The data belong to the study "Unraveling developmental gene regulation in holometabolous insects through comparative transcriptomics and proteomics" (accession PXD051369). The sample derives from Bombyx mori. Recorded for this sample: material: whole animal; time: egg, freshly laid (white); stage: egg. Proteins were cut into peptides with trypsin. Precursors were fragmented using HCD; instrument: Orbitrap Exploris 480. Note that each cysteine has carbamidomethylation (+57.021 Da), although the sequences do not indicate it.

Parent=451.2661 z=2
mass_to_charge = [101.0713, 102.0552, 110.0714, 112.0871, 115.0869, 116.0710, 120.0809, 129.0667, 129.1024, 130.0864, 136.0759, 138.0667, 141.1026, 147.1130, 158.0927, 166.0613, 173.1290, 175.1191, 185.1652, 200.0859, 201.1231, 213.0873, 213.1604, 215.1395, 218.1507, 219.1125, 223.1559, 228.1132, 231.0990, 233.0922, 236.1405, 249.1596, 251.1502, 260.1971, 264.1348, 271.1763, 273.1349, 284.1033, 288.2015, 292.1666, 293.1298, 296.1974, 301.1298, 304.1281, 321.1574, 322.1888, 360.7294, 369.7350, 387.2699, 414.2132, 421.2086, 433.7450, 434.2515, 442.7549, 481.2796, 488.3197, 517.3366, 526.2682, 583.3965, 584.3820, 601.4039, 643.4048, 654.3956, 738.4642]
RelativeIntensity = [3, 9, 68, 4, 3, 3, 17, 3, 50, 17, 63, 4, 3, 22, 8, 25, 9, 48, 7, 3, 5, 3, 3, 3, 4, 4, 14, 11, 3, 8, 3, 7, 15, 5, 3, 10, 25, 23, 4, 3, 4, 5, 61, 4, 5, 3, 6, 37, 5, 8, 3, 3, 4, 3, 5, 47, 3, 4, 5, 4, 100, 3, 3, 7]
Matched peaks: 175.1191 [y1 +R], 288.2015 [y2 +L], 488.3197 [y4 +IS], 601.4039 [y5 +I], 301.1298 [b2 +WN], 414.2132 [b3 +I], 158.0927 [y1-17], 271.1763 [y2-17], 583.3965 [y5-18], 584.3820 [y5-17], 284.1033 [b2-17], 273.1349 [a2], 442.7549 [parent-17^2], 173.1290 [internal IS-28], 201.1231 [internal IS], 112.0871 [Imm-R-17]
Rank 1: WNIISLR 80%
Observed mass: 900.518 Da